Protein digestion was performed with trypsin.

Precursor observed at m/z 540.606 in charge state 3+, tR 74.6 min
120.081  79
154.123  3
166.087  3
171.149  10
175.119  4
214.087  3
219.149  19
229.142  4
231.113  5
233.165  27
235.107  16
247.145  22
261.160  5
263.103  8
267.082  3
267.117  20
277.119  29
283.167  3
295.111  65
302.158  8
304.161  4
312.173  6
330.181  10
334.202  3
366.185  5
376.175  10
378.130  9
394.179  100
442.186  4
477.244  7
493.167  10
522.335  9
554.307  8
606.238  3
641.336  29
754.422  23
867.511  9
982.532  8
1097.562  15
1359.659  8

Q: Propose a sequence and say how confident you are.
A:
* FLDFDDLLSHIER (confidence 99%)

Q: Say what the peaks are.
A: 120.081 Imm-F; 175.119 y1; 233.165 a2; 261.160 b2; 304.161 y2; 378.130 internal DFD; 554.307 y4; 641.336 y5; 754.422 y6; 867.511 y7; 982.532 y8; 1097.562 y9; 1359.659 y11

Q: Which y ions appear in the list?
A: y1, y2, y4, y5, y6, y7, y8, y9 and y11.

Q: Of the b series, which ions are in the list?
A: b2.